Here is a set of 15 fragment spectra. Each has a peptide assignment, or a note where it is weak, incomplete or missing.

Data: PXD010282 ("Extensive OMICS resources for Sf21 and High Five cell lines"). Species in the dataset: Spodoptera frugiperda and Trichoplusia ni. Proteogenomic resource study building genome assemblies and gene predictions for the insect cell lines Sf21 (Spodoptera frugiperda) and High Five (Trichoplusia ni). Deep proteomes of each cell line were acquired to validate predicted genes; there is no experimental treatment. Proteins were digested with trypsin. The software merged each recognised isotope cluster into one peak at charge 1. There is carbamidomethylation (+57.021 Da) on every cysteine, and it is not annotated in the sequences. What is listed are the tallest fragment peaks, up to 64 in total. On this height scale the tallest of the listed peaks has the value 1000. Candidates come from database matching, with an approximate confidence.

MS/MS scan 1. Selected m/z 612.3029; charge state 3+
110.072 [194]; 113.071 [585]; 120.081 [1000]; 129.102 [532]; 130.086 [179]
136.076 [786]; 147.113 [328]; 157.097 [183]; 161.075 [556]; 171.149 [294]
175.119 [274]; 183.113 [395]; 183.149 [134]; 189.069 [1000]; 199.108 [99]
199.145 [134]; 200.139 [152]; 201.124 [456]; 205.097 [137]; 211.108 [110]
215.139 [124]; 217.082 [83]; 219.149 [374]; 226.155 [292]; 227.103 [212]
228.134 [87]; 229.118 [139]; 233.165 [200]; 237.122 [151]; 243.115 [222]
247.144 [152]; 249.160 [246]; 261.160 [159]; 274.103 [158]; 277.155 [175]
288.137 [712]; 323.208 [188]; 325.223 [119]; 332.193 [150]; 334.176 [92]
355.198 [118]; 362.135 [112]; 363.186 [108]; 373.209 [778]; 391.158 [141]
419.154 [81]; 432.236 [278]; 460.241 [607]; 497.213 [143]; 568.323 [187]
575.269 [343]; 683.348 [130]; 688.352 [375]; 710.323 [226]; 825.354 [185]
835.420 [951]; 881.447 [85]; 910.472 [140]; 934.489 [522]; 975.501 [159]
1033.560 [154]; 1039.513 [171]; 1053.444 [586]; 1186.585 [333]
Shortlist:
#1 VGDTYLFENLN[Deamidated]HVNAK, 0.95
Elemental formula: C82H123N21O27
Calculated monoisotopic mass: 1833.8897 Da
Precursor mass error: -1.6 ppm
Bonds covered: 8 of 15
Stretches of unproven order: V1-G2, D3-L6, N9-L10, H12-V13, N14-A15
Explained peaks: 147.113 y1, 332.193 y3, 568.323 y5, 683.348 y6, 910.472 y8, 1039.513 y9, 1186.585 y10, 157.097 b2, 130.086 y1-NH3, 200.139 y2-H2O, 201.124 y2-NH3, 129.102 a2, 274.103 GDT internal, 391.158 FEN internal, 110.072 Imm-H, 120.081 Imm-F, 136.076 Imm-Y

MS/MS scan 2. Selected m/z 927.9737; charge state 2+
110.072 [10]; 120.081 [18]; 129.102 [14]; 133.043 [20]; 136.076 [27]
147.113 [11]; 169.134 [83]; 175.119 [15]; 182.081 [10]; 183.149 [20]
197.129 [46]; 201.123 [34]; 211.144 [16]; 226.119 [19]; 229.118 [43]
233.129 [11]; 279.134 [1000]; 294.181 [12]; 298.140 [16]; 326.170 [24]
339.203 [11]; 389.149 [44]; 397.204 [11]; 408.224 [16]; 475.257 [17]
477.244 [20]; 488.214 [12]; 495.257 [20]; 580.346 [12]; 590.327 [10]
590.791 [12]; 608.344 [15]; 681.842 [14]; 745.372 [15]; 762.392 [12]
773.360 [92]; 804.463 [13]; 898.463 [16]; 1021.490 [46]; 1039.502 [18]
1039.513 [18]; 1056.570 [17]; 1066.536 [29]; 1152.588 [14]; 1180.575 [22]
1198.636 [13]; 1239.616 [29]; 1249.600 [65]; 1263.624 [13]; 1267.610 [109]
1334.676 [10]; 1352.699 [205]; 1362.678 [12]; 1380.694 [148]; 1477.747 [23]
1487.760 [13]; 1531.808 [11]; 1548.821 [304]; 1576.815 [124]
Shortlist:
#1 VECVERPPVNSLPVPY, 0.99
Elemental formula: C83H131N21O25S
Calculated monoisotopic mass: 1853.9346 Da
Precursor mass error: -0.9 ppm
Bonds covered: 11 of 15
Specificity: one end was not made by the enzyme
Stretches of unproven order: V1-E2, E5-R6, P7-V9
Explained peaks: 182.081 y1, 279.134 y2, 475.257 y4, 229.118 b2, 389.149 b3, 488.214 b4, 773.360 b6, 1066.536 b9, 1180.575 b10, 590.791 b10++, 1267.610 b11, 1380.694 b12, 1477.747 b13, 1576.815 b14, 1249.600 b11-H2O, 1362.678 b12-H2O, 681.842 b12-H2O++, 201.123 a2, 1152.588 a10, 1239.616 a11, 1352.699 a12, 1548.821 a14, 169.134 PV-CO internal, 183.149 LP-CO internal, 197.129 PV internal, 211.144 LP internal, 294.181 PPV internal, 408.224 PPVN internal, 495.257 PPVNS internal, 608.344 PPVNSL internal, 133.043 Imm-C(cam), 136.076 Imm-Y

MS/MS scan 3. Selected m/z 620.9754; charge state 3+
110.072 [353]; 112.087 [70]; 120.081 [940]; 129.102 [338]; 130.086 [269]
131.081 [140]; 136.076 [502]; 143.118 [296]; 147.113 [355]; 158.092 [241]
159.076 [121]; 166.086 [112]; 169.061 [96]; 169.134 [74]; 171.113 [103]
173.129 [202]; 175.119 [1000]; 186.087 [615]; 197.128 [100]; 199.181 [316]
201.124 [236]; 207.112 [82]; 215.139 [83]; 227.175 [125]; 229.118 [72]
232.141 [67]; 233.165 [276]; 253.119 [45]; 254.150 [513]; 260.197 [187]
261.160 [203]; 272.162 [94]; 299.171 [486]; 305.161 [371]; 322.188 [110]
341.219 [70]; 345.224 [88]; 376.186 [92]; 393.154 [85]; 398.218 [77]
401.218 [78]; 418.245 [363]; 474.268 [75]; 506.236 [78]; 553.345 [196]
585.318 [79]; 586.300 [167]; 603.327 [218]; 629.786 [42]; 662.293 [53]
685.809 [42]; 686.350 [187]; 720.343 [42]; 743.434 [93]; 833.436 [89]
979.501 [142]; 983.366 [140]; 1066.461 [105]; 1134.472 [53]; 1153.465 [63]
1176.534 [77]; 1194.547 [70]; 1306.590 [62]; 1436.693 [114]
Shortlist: unknown

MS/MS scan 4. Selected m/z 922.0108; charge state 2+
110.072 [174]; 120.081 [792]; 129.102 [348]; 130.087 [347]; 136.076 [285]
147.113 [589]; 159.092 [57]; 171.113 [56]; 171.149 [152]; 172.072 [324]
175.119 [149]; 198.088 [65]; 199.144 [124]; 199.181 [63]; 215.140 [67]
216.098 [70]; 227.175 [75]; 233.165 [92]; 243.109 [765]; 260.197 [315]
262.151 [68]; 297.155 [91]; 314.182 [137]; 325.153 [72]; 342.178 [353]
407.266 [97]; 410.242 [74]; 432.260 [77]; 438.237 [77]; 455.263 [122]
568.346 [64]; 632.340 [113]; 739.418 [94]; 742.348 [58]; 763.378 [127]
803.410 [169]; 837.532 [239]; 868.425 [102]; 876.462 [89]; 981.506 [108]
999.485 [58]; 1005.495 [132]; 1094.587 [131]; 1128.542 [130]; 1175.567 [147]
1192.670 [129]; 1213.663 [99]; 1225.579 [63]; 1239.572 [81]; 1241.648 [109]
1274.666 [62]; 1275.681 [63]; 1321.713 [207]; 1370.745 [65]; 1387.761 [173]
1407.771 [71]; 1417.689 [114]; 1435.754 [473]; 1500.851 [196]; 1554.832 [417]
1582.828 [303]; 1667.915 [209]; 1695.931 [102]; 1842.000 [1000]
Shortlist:
#1 GNAVILLRPEEENFIK picked at isotope +1, 0.99
Elemental formula: C83H136N22O25
Calculated monoisotopic mass: 1841.0047 Da
Bonds covered: 11 of 15
Stretches of unproven order: G1-N2, L7-R8, P9-E11
Explained peaks: 147.113 y1, 260.197 y2, 407.266 y3, 1005.495 y8, 1274.666 y10, 1387.761 y11, 1500.851 y12, 172.072 b2, 243.109 b3, 342.178 b4, 455.263 b5, 568.346 b6, 837.532 b8, 1192.670 b11, 1321.713 b12, 1435.754 b13, 1582.828 b14, 129.102 y1-H2O, 130.087 y1-NH3, 632.340 y5-H2O, 1370.745 y11-NH3, 325.153 b4-NH3, 438.237 b5-NH3, 314.182 a4, 1554.832 a14, 171.113 AV internal, 199.181 IL-CO internal, 227.175 IL internal, 120.081 Imm-F

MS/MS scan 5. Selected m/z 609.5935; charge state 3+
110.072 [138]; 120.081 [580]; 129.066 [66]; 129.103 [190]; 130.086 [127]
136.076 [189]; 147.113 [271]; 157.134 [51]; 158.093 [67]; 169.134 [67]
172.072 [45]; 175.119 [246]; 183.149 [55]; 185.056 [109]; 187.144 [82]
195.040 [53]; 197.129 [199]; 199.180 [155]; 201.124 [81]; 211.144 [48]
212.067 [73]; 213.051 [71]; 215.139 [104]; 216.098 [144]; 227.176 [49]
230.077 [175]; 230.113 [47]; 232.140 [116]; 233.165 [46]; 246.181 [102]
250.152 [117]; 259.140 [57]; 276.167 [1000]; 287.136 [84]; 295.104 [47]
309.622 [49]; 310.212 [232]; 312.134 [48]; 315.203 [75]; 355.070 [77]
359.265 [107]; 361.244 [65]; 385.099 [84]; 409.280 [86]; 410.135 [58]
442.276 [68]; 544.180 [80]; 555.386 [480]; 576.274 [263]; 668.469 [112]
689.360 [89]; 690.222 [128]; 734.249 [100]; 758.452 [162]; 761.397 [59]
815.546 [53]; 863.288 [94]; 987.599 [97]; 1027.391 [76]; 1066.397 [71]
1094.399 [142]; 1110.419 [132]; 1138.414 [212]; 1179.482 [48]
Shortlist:
#1 TNAFFDEFQIGAGDTR and a calcium ion in place of two protons (+37.947 Da), position not fixed by the fragments, 0.90
Explained peaks: 175.119 y1, 276.167 y2, 576.274 y6, 689.360 y7, 216.098 b2, 287.136 b3, 734.249 b6, 863.288 b7, 1138.414 b9, 158.093 y1-NH3, 259.140 a3, 1110.419 a9, 120.081 Imm-F

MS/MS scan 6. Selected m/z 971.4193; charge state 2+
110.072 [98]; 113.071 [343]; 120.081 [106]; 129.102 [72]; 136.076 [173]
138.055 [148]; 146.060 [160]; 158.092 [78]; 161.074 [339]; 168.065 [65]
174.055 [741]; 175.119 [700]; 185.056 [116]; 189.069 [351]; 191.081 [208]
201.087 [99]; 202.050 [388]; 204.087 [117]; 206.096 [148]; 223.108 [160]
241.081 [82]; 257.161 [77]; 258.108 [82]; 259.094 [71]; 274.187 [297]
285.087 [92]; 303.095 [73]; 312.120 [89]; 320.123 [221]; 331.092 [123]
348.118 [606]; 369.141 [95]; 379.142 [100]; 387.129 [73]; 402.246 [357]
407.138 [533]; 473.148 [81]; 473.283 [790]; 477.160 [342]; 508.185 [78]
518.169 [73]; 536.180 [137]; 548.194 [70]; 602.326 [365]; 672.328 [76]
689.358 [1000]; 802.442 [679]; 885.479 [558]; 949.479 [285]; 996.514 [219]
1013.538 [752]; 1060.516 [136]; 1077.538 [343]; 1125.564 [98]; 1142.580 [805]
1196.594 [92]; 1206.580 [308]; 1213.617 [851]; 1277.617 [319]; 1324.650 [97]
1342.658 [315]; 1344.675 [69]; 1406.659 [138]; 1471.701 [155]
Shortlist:
#1 GMW[Dioxidation]EEAEQM[Oxidation]LSEAQVR, 0.90
Elemental formula: C79H124N22O31S2
Calculated monoisotopic mass: 1940.8244 Da
Precursor mass error: -0.2 ppm
Bonds covered: 14 of 15
Stretches of unproven order: G1-M2
Explained peaks: 175.119 y1, 274.187 y2, 402.246 y3, 473.283 y4, 602.326 y5, 689.358 y6, 802.442 y7, 949.479 y8, 1077.538 y9, 1206.580 y10, 1277.617 y11, 1406.659 y12, 189.069 b2, 407.138 b3, 536.180 b4, 158.092 y1-NH3, 257.161 y2-NH3, 672.328 y6-NH3, 885.479 y8-CH4SO, 1013.538 y9-CH4SO, 1060.516 y9-NH3, 1142.580 y10-CH4SO, 1213.617 y11-CH4SO, 1342.658 y12-CH4SO, 1471.701 y13-CH4SO, 518.169 b4-H2O, 161.074 a2, 379.142 a3, 508.185 a4, 201.087 EA internal, 241.081 EE-H2O internal, 258.108 EQ internal, 259.094 EE internal, 320.123 W[Dioxidation]E-CO internal, 348.118 W[Dioxidation]E internal, 477.160 W[Dioxidation]EE internal

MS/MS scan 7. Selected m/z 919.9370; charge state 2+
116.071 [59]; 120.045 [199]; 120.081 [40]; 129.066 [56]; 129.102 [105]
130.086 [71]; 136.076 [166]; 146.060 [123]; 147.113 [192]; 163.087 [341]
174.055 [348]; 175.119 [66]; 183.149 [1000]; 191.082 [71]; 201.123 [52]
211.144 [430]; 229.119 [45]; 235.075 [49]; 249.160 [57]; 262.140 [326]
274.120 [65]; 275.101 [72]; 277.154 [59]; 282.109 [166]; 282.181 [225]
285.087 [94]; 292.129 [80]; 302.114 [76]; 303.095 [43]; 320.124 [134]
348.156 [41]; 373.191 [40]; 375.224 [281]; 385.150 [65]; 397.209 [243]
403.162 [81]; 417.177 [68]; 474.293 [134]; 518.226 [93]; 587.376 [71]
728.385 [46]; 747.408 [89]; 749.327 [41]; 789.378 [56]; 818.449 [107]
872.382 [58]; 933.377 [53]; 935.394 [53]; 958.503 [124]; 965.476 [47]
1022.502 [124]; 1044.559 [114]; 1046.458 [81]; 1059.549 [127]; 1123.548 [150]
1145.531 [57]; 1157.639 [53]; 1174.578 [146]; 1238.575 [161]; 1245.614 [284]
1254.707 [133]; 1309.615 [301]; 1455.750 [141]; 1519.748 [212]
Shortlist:
#1 W[Trp->Kynurenin]EPIADTGM[Oxidation]ACLVIDK, 0.90
Elemental formula: C79H127N19O27S2
Calculated monoisotopic mass: 1837.8590 Da
Precursor mass error: +0.2 ppm
Bonds covered: 14 of 15
Stretches of unproven order: W1-E2
Explained peaks: 147.113 y1, 262.140 y2, 375.224 y3, 474.293 y4, 587.376 y5, 747.408 y6, 818.449 y7, 965.476 y8, 1022.502 y9, 1123.548 y10, 1238.575 y11, 1309.615 y12, 1519.748 y14, 320.124 b2, 417.177 b3, 129.102 y1-H2O, 130.086 y1-NH3, 958.503 y9-CH4SO, 1059.549 y10-CH4SO, 1174.578 y11-CH4SO, 1245.614 y12-CH4SO, 1455.750 y14-CH4SO, 302.114 b2-H2O, 163.087 a1, 292.129 a2, 282.181 PIA internal, 373.191 CLV internal, 397.209 PIAD internal

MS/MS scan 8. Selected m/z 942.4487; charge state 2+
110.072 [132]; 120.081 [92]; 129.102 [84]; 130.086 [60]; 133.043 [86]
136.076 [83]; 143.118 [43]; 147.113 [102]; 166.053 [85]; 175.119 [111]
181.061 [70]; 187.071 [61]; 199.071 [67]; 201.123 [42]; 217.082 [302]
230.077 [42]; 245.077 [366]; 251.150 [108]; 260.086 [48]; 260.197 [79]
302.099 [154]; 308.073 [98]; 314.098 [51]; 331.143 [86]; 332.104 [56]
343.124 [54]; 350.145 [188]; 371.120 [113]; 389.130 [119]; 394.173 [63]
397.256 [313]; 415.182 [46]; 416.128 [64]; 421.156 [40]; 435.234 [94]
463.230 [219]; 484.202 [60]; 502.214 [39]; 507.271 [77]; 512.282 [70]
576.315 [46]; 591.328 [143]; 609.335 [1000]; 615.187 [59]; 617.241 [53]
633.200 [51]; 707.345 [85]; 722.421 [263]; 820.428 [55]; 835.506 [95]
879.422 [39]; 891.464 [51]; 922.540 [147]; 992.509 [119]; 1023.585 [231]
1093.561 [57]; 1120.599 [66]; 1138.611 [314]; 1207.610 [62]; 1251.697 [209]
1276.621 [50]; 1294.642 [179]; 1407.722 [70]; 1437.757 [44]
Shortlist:
#1 DESN[Deamidated]GELDTSLLPDHLK, 0.99
Elemental formula: C79H126N20O33
Calculated monoisotopic mass: 1882.8796 Da
Precursor mass error: +1.7 ppm
Bonds covered: 13 of 16
Stretches of unproven order: D1-E2, S3-N4, G5-E6
Explained peaks: 147.113 y1, 260.197 y2, 397.256 y3, 512.282 y4, 609.335 y5, 722.421 y6, 835.506 y7, 922.540 y8, 1023.585 y9, 1138.611 y10, 1251.697 y11, 1437.757 y13, 245.077 b2, 633.200 b6, 129.102 y1-H2O, 130.086 y1-NH3, 591.328 y5-H2O, 1120.599 y10-H2O, 314.098 b3-H2O, 615.187 b6-H2O, 217.082 a2, 187.071 GE internal, 201.123 SL internal, 251.150 HL internal, 260.086 SN[Deamidated]G internal, 302.099 N[Deamidated]GE internal, 350.145 PDH internal, 389.130 ESN[Deamidated]G internal, 415.182 N[Deamidated]GEL internal, 463.230 LPDH internal, 110.072 Imm-H

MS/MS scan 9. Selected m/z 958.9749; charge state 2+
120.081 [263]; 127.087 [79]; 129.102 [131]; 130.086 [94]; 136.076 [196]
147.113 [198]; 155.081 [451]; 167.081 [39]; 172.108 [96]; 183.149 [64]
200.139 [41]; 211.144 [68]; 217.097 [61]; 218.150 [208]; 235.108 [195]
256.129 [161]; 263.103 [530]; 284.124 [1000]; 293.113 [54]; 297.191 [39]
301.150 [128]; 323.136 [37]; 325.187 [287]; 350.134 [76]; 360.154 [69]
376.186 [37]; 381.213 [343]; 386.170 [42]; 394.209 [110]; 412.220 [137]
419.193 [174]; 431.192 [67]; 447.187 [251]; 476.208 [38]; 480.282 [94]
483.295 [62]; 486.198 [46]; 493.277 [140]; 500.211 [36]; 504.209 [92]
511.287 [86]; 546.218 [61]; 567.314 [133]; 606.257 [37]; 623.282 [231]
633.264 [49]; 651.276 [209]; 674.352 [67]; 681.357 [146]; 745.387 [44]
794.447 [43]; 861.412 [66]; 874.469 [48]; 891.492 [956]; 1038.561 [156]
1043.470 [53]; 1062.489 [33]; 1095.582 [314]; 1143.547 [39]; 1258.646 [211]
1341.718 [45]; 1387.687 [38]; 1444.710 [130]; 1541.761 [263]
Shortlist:
#1 FDIPGEYGFPLNSVYAK, 0.90
Elemental formula: C92H129N19O26
Calculated monoisotopic mass: 1915.9356 Da
Precursor mass error: -0.2 ppm
Bonds covered: 15 of 16
Stretches of unproven order: F1-D2
Explained peaks: 147.113 y1, 218.150 y2, 381.213 y3, 480.282 y4, 567.314 y5, 681.357 y6, 794.447 y7, 891.492 y8, 1038.561 y9, 1095.582 y10, 1258.646 y11, 1387.687 y12, 1444.710 y13, 1541.761 y14, 263.103 b2, 376.186 b3, 129.102 y1-H2O, 130.086 y1-NH3, 200.139 y2-H2O, 874.469 y8-NH3, 235.108 a2, 127.087 PG-CO internal, 155.081 PG internal, 183.149 IP-CO internal, 211.144 IP internal, 284.124 PGE internal, 293.113 EY internal, 301.150 NSV internal, 325.187 PLN internal, 350.134 GEY internal, 412.220 PLNS internal, 447.187 PGEY internal, 504.209 PGEYG internal, 511.287 PLNSV internal, 651.276 PGEYGF internal, 674.352 PLNSVY internal, 120.081 Imm-F, 136.076 Imm-Y

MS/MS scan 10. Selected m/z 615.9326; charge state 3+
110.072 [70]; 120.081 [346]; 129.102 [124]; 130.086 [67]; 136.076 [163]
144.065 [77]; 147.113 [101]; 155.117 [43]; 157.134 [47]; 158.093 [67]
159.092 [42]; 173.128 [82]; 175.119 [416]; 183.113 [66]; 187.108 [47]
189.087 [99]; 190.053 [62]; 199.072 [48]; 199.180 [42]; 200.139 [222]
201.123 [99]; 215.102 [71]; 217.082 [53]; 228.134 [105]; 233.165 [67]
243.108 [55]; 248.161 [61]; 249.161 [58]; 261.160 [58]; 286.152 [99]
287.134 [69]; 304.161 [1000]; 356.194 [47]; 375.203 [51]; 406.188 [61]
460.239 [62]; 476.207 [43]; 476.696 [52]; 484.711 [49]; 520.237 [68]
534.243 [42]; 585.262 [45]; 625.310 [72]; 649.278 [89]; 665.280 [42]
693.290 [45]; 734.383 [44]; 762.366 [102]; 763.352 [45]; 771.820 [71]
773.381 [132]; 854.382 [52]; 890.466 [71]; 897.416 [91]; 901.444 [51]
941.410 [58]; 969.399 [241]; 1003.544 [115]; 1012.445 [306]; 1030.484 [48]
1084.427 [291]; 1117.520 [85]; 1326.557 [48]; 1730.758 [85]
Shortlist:
#1 DTSITWLNDLETDER plus a calcium ion in place of two protons (+37.947 Da), site not determined, 0.90
Explained peaks: 175.119 y1, 304.161 y2, 520.237 y4, 649.278 y5, 762.366 y6, 1730.758 y14, 217.082 b2, 1084.427 b9, 1326.557 b11, 158.093 y1-NH3, 286.152 y2-H2O, 287.134 y2-NH3, 199.072 b2-H2O, 189.087 a2, 159.092 Imm-W

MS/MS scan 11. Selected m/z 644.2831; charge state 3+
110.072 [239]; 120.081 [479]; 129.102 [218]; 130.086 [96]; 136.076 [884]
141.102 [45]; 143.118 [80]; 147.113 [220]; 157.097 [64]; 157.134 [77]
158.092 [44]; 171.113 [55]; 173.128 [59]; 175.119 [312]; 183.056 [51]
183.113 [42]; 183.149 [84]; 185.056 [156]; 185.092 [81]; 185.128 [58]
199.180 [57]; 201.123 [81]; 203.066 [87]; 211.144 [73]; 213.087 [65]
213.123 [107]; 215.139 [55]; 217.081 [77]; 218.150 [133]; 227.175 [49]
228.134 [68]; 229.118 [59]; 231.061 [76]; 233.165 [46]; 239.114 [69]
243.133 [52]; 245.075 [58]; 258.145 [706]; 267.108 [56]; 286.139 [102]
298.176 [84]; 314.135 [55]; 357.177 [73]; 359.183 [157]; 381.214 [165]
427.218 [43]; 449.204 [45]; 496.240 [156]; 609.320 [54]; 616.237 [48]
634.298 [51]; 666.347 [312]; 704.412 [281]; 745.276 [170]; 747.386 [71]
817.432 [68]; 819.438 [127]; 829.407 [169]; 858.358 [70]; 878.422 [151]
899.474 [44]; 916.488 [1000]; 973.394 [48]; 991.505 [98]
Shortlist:
#1 DDFTHELN[Deamidated]EYGIDYAK, 0.98
Elemental formula: C86H119N19O32
Calculated monoisotopic mass: 1929.8269 Da
Precursor mass error: +0.3 ppm
Bonds covered: 12 of 15
Stretches of unproven order: F3-H5
Explained peaks: 147.113 y1, 218.150 y2, 381.214 y3, 496.240 y4, 609.320 y5, 666.347 y6, 829.407 y7, 231.061 b2, 616.237 b5, 745.276 b6, 858.358 b7, 973.394 b8, 129.102 y1-H2O, 130.086 y1-NH3, 201.123 y2-NH3, 203.066 a2, 286.139 GID internal, 449.204 YGID internal, 110.072 Imm-H, 120.081 Imm-F, 136.076 Imm-Y

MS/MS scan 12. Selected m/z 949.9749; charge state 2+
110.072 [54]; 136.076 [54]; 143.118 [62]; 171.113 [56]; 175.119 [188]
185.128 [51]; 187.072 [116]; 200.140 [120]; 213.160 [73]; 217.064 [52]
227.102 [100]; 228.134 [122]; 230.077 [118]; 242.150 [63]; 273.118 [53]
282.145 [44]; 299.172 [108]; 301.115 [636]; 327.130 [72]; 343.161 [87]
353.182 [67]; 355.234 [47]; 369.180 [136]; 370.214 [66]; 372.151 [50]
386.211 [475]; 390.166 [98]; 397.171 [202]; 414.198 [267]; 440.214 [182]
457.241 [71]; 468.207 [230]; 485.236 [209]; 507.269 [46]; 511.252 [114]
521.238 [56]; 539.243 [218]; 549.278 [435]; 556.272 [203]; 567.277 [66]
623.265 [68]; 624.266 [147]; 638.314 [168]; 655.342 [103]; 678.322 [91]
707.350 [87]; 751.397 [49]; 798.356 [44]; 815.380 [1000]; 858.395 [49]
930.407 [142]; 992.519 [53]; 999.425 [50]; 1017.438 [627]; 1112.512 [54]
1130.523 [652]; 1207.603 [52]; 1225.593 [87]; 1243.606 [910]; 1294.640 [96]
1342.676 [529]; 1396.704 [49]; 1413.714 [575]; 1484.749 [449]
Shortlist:
#1 ADNLAAVLISDHEYPNR picked at isotope +1, 0.99
Elemental formula: C82H128N24O28
Calculated monoisotopic mass: 1896.9330 Da
Bonds covered: 14 of 16
Stretches of unproven order: A1-D2, P15-N16
Explained peaks: 175.119 y1, 386.211 y3, 549.278 y4, 678.322 y5, 815.380 y6, 930.407 y7, 1017.438 y8, 1130.523 y9, 1243.606 y10, 1342.676 y11, 1413.714 y12, 1484.749 y13, 187.072 b2, 301.115 b3, 414.198 b4, 485.236 b5, 556.272 b6, 655.342 b7, 798.356 y6-NH3, 999.425 y8-H2O, 1112.512 y9-H2O, 1225.593 y10-H2O, 397.171 b4-NH3, 468.207 b5-NH3, 539.243 b6-NH3, 638.314 b7-NH3, 751.397 b8-NH3, 273.118 a3, 457.241 a5, 143.118 AV-CO internal, 171.113 AV internal, 185.128 LA internal, 200.140 NL-CO internal, 213.160 VL internal, 228.134 NL internal, 230.077 DN internal, 242.150 AAV internal, 299.172 NLA internal, 343.161 DNL internal, 355.234 LAAV internal, 390.166 EYP internal, 110.072 Imm-H, 136.076 Imm-Y

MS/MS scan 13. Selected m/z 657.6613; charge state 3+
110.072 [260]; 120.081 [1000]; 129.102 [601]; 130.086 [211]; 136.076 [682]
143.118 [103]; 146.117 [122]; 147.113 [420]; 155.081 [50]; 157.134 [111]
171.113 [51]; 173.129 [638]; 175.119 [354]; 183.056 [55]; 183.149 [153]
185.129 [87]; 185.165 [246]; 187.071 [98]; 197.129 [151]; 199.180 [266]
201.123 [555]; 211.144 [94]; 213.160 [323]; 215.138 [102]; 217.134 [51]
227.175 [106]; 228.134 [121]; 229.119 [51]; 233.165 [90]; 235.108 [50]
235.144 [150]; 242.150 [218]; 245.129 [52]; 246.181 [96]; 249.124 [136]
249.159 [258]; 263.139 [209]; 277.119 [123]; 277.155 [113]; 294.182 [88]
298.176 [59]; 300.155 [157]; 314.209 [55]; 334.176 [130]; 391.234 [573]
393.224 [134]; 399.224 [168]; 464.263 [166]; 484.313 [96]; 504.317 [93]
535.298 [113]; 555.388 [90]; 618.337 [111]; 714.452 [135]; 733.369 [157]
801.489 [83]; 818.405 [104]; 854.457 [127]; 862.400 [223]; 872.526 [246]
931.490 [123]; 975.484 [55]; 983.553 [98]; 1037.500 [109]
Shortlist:
#1 IKADFDQLLEDM[Oxidation]AAAFR picked at isotope +1, 0.75
Explained peaks: 175.119 y1, 393.224 y3, 464.263 y4, 535.298 y5, 818.405 b7, 931.490 b8, 618.337 y6-CH4SO, 862.400 y8-CH4SO, 975.484 y9-CH4SO, 120.081 Imm-F

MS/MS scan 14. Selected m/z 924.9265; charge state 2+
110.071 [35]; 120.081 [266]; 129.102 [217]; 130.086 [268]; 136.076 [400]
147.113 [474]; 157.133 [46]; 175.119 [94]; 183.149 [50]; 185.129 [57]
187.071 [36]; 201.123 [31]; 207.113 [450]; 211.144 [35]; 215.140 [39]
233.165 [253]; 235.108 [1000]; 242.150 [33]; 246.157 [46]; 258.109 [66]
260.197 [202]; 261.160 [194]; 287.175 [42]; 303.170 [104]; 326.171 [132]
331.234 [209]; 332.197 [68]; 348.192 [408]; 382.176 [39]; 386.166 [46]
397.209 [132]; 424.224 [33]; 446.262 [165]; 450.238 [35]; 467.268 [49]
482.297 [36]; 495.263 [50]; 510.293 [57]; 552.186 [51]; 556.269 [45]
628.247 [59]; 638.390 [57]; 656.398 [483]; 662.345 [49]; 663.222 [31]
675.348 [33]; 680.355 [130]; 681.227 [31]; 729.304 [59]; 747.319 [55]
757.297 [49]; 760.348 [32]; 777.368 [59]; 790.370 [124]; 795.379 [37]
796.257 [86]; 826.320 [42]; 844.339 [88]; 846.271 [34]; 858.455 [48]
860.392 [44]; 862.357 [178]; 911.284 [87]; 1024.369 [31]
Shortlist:
#1 YALFLDDESDPLDALK, carrying an aluminium ion in place of three protons (+23.958 Da) at an undetermined site, 0.90
Explained peaks: 147.113 y1, 260.197 y2, 331.234 y3, 446.262 y4, 656.398 y6, 858.455 y8, 235.108 b2, 348.192 b3, 495.263 b4, 862.357 b7, 129.102 y1-H2O, 130.086 y1-NH3, 638.390 y6-H2O, 844.339 b7-H2O, 207.113 a2, 467.268 a4, 157.133 AL-CO internal, 183.149 PL-CO internal, 185.129 AL internal, 187.071 DA internal, 211.144 PL internal, 233.165 LF-CO internal, 261.160 LF internal, 326.171 DPL internal, 332.197 ALF internal, 397.209 PLDA internal, 510.293 PLDAL internal, 120.081 Imm-F, 136.076 Imm-Y

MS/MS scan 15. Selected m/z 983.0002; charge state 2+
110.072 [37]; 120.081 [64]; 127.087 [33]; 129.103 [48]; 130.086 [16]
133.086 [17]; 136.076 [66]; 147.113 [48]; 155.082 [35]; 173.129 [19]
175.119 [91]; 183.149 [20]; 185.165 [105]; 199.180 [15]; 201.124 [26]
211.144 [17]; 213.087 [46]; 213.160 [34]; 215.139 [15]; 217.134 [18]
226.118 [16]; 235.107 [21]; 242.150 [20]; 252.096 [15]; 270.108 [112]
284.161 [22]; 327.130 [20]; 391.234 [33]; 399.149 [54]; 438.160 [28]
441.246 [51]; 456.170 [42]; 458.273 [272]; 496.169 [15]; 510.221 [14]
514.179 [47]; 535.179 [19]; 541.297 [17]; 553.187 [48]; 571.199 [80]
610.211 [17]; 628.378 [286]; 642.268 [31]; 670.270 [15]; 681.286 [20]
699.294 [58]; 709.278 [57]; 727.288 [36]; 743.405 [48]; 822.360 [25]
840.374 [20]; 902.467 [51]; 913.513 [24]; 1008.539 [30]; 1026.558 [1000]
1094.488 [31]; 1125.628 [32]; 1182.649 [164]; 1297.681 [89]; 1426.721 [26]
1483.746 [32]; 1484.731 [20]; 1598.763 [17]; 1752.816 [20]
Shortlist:
#1 VIGPDGEDGVP[Oxidation]GLDGIP[Oxidation]GLR, 0.75
Explained peaks: 175.119 y1, 458.273 y4, 628.378 y6, 743.405 y7, 913.513 y9, 1026.558 y10, 1125.628 y11, 1182.649 y12, 1297.681 y13, 1426.721 y14, 1483.746 y15, 1598.763 y16, 213.160 b2, 840.374 b9, 441.246 y4-NH3, 1008.539 y10-H2O, 822.360 b9-H2O, 185.165 a2, 127.087 GP-CO internal, 155.082 GP internal, 213.087 PD internal, 270.108 GPD internal, 284.161 P[Oxidation]GL internal, 327.130 GPDG internal, 399.149 PDGE internal, 514.179 PDGED internal, 571.199 PDGEDG internal